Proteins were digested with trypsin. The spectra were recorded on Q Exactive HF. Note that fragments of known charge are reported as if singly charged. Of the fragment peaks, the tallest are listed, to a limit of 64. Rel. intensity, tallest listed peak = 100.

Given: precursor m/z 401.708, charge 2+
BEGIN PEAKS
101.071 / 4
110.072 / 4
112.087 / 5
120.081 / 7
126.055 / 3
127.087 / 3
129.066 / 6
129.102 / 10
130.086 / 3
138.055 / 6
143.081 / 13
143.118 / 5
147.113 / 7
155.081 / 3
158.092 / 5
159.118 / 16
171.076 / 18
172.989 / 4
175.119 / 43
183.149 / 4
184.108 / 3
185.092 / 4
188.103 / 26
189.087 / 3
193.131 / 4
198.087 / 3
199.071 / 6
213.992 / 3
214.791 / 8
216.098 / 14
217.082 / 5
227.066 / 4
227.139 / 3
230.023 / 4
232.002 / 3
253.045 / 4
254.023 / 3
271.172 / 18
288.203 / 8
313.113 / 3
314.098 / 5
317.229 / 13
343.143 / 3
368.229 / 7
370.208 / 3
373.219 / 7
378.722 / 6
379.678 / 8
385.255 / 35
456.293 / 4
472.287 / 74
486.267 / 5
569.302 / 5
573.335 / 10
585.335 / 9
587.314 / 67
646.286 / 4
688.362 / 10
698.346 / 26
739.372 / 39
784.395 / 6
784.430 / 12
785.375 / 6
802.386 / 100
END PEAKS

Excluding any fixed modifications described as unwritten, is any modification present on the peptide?
None.

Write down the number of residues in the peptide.
Its length is 7 residues.

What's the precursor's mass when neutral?
A neutral mass of 801.401 Da follows from (m/z − 1.00728) × 2.

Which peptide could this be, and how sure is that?
  NTDSPLR | high, 99%

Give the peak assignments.
Imm-R-NH3 (112.087) | y(1)-NH3 (158.092) | y(1) (175.119) | internal-SP (185.092) | a(2) (188.103) | internal-TD-CO (189.087) | b(2)-H2O (198.087) | b(2)-NH3 (199.071) | b(2) (216.098) | internal-TD (217.082) | y(2) (288.203) | b(3)-H2O (313.113) | b(3)-NH3 (314.098) | y(3)-NH3 (368.229) | y(3) (385.255) | y(4) (472.287) | y(5)-H2O (569.302) | y(5) (587.314) | y(6) (688.362)

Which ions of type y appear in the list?
y1, y2, y3, y4, y5 and y6.

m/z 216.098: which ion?
What appears at m/z 216.098 is b(2), namely the first 2 residues (NT), charge 1+.